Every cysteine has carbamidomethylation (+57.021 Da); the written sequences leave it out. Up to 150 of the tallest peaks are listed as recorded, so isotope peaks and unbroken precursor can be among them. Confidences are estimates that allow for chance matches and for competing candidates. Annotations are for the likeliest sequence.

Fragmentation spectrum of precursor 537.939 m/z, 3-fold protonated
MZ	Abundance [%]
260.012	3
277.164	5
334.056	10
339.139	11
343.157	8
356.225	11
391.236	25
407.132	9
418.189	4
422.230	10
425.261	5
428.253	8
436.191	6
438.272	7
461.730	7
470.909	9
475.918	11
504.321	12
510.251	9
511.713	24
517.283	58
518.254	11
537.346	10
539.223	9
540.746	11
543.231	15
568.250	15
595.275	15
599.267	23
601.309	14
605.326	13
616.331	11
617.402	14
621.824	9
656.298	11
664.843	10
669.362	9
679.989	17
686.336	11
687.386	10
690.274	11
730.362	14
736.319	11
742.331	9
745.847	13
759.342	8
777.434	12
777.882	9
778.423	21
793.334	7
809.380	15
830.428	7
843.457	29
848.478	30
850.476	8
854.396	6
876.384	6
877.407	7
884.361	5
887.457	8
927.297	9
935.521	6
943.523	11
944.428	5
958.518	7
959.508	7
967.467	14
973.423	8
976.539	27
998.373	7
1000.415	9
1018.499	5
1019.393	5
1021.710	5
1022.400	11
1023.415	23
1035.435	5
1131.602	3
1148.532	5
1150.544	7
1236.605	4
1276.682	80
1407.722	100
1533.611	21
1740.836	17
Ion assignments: y3 +MIK (391.236); y4 +L (504.321); y5 +I (617.402); y6 +C (777.434); y7 +A (848.478); y8 +Q (976.539); y11 +DGK (1276.682); y12 +M (1407.722); y13 2+ +F (777.882); b8 2+ (418.189); y8-NH3 (959.508)
Peptide: GFMDGKQACILMIK (confidence 99%)
PTMs: only the fixed ones; Molecular formula: C70H118N18O19S3; Share of listed intensity explained: 29%; Organism: Homo sapiens; Order taken from the database: D4-K6, M12-K14

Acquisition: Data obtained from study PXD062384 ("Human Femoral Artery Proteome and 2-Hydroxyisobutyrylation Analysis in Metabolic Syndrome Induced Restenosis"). The biological material was derived from Homo sapiens. Digestion enzyme: trypsin. Acquisition was done on timsTOF Pro. The software merged each recognised isotope cluster into one peak at charge 1.